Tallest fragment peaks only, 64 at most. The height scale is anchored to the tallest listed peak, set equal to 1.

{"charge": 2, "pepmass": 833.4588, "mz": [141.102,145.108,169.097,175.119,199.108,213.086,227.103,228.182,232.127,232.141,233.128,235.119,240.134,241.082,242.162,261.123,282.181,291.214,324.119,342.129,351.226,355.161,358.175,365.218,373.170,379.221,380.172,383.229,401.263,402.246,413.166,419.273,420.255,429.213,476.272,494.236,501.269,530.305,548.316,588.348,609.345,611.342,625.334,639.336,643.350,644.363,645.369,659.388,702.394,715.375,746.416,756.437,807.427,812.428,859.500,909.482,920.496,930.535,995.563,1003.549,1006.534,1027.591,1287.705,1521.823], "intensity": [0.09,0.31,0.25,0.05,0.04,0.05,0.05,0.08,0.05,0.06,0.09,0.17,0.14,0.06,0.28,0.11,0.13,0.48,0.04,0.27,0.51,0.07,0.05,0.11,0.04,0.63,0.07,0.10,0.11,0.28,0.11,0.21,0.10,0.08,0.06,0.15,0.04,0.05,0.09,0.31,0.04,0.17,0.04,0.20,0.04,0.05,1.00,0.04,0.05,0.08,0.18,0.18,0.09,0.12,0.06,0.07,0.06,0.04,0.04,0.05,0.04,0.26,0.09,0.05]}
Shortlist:
#1 (itraq4)-PHPYPALTPEQK(itraq4) | confident
Modified residues: an iTRAQ 4-plex tag on the N-terminus and an iTRAQ 4-plex tag on K12
Elemental formula: C72[13C]6H120N18[15N]2O20
Monoisotopic mass: 1664.9130 Da
Explained intensity: 71%
Backbone bonds with an ion: 11 of 11
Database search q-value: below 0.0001
Neutral mass: 1664.903 Da
Marked peaks: y1 = 291.21 | y2 = 419.27 | y3 = 548.32 | y4 = 645.37 | y5 = 746.42 | y6 = 859.50 | y7 = 930.54 | y8 = 1027.59 | y10 = 1287.71 | y10++ = 644.36 | b1 = 242.16 | b2 = 379.22 | b3 = 476.27 | b4 = 639.34 | b6 = 807.43 | y2-H2O = 401.26 | y2-NH3 = 402.25 | y3-H2O = 530.31 | b8-H2O = 1003.55 | a2 = 351.23 | a4 = 611.34 | int. PA-CO = 141.10 | int. PA = 169.10 | int. TP = 199.11 | int. PE = 227.10 | int. PY-CO = 233.13 | int. HP = 235.12 | int. PY = 261.12 | int. PAL = 282.18 | int. PEQ = 355.16 | int. PYP = 358.18 | int. PALT = 383.23 | int. PYPA = 429.21 | tag ion = 145.11

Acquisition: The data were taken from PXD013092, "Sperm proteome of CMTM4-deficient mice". Organism: Mus musculus. Conditions of this sample: material: sperm; itraq mix: Cmtm4 knockout and wild type. Digestion of the proteins employed trypsin. Spectrometer: Q Exactive.